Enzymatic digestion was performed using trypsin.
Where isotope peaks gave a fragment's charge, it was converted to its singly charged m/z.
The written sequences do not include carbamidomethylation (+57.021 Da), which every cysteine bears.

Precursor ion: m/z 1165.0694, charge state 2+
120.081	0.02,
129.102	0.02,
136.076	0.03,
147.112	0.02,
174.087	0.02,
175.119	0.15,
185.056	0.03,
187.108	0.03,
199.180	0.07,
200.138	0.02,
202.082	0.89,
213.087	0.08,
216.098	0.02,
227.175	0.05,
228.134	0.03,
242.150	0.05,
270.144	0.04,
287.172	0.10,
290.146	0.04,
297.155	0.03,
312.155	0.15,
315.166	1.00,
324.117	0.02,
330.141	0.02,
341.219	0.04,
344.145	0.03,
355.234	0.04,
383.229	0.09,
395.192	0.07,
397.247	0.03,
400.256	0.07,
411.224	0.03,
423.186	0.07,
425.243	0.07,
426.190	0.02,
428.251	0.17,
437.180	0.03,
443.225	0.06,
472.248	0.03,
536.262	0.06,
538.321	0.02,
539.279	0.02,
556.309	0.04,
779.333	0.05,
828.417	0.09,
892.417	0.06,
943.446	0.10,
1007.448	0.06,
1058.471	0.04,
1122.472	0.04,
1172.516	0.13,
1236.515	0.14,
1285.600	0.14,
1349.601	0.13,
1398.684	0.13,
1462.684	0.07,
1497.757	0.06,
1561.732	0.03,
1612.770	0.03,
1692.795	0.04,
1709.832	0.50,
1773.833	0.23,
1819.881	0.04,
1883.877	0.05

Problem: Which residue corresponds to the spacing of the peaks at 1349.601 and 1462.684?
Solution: gap=113.083; residue=leucine or isoleucine (L/I); residue mass=113.084

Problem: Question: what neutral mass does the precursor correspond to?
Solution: It comes to 2328.124 Da, via (m/z − 1.00728) × 2.

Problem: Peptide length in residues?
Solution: 20 residues.

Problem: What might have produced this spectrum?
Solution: SNLIQPDVIINDDINEVM(ox)DR
Confidence: 99%

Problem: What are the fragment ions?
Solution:
315.166	b(3)
202.082	b(2)
1709.832	y(15)-CH4SO
1773.833	y(15)
428.251	b(4)
312.155	int. PDV
175.119	y(1)
1285.600	y(11)-CH4SO
1236.515	y(10)
1349.601	y(11)
1398.684	y(12)-CH4SO
1172.516	y(10)-CH4SO
943.446	y(8)-CH4SO
287.172	a(3)
828.417	y(7)-CH4SO
213.087	int. PD
400.256	a(4)
1462.684	y(12)
199.180	int. LI-CO
1497.757	y(13)-CH4SO
892.417	y(7)
1007.448	y(8)
779.333	y(6)
1883.877	y(16)-H2O
227.175	int. LI
242.150	int. IQ
1122.472	y(9)
290.146	y(2)
1058.471	y(9)-CH4SO
341.219	int. NLI
556.309	b(5)
355.234	int. LIQ
344.145	int. DDI
228.134	int. NL
411.224	b(4)-NH3
297.155	b(3)-H2O
185.056	b(2)-NH3
437.180	y(3)
1612.770	y(14)-CH4SO
472.248	y(4)-CH4SO
200.138	int. NL-CO
538.321	int. PDVII
174.087	a(2)
539.279	b(5)-NH3

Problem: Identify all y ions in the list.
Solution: y1, y2, y3, y6, y7, y8, y9, y10, y11, y12 and y15.

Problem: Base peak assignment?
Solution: The ion at m/z 315.166 is b(3), corresponding to the first 3 residues (SNL), charge 1+.